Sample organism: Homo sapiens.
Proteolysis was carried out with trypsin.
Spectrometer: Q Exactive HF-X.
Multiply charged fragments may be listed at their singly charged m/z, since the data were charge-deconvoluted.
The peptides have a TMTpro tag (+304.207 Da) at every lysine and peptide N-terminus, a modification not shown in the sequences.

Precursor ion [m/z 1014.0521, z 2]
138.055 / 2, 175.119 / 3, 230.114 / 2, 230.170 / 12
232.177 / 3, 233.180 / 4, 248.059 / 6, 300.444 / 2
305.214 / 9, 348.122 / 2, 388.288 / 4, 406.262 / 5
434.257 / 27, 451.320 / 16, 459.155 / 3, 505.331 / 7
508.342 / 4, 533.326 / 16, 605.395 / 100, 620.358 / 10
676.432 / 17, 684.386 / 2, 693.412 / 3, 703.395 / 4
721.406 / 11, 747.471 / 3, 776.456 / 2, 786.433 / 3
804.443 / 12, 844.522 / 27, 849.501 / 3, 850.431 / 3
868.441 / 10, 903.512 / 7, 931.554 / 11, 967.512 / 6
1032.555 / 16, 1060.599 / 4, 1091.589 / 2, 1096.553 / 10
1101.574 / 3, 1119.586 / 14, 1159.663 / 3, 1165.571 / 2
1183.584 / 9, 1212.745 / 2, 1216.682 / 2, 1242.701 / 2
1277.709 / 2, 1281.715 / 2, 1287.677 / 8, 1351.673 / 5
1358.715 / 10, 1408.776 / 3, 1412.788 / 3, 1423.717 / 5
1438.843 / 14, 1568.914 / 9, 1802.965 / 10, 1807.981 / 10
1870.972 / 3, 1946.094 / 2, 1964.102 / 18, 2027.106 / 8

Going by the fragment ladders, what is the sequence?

Precursor m/z 1014.0521, charge 2+, neutral mass 2026.090 Da.

y series, C-terminal end first, starting from the mass of water plus a proton (19.018):
y1 451.320: +432.302 = K(+304.21)
y2 508.342: +57.022 = G
y3 605.395: +97.053 = P
y4 676.432: +71.037 = A
y5 747.471: +71.039 = A
y6 844.522: +97.051 = P
y7 931.554: +87.032 = S
y8 1060.599: +129.045 = E
y9 1159.663: +99.064 = V
Difference between MH+ and the last y ion: 867.43 = a gap (residues unknown)

b series from the N-terminal end, starting value H+ (1.007):
b1 434.257: +433.250 = E with the terminal +304.21
b2 533.326: +99.069 = V
b3 620.358: +87.032 = S
b4 721.406: +101.048 = T
b5 868.441: +147.035 = M(+15.99)
b6 967.512: +99.071 = V
b7 1096.553: +129.041 = E
b8 1183.584: +87.031 = S
b10 1351.673: +168.089 = a gap that could be A + P

The assignment is EVSTM(ox)VESPAAPGK, and calculation gives its mass as 2026.090 Da.

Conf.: 99%
Fragment ions: 305.214 (tag ion); 406.262 (a1); 434.257 (b1); 451.320 (y1); 505.331 (a2); 508.342 (y2); 533.326 (b2); 605.395 (y3); 620.358 (b3); 676.432 (y4); 693.412 (a4); 703.395 (b4-H2O); 721.406 (b4); 747.471 (y5); 804.443 (b5-CH4SO); 844.522 (y6); 850.431 (b5-H2O); 868.441 (b5); 903.512 (b6-CH4SO); 931.554 (y7); 967.512 (b6); 1032.555 (b7-CH4SO); 1060.599 (y8); 1096.553 (b7); 1119.586 (b8-CH4SO); 1159.663 (y9); 1165.571 (b8-H2O); 1183.584 (b8); 1242.701 (y10-CH4SO); 1287.677 (b10-CH4SO); 1351.673 (b10); 1358.715 (b11-CH4SO); 2027.106 (prec)